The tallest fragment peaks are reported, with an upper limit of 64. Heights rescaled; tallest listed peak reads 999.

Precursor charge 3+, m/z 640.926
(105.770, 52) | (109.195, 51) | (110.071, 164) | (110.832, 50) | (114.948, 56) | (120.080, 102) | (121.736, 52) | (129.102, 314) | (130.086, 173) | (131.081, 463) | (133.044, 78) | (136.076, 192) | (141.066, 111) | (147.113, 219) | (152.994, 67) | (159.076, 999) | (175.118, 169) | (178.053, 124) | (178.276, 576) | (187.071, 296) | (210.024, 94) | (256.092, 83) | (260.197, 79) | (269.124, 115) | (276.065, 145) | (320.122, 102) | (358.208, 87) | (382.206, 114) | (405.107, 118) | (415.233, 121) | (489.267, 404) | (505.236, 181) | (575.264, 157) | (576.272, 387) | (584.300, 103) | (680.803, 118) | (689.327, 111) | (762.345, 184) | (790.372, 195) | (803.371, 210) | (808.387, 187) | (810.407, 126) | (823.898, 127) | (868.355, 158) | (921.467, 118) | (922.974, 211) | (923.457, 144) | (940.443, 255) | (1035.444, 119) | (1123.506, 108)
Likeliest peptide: DAGDDSTDGFHDIC(+57.02)GPNK
Assignment confidence: 0.99
PTMs: carbamidomethylation on C14; Monoisotopic mass: 1919.7592 Da; Bond coverage: 9 of 17; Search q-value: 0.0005; From protein: Vascular endothelial growth factor C (VEGFC, P49767); Location: 267-284; Species: Homo sapiens; Order not shown by the fragments: D1-A2, G3-S6, T7-F10, D12-I13
Peaks accounted for:
imm. H: 110.071
imm. F: 120.080
y1-H2O: 129.102
y1-NH3: 130.086
y2^2: 131.081
imm. C(cam): 133.044
y1: 147.113
a2: 159.076
b2: 187.071
internal GPN: 269.124
internal DGF: 320.122
y3: 358.208
y4: 415.233
y5: 575.264
y12^2: 680.803
y7: 803.371
y8: 940.443

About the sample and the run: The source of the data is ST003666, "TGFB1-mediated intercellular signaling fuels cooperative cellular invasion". Organism of origin: Homo sapiens. Conditions of this sample: material: conditioned medium; strain: follower subpopulation. Proteins were cut into peptides with trypsin. Setup: Thermo Orbitrap Fusion Lumos Tribrid, HCD.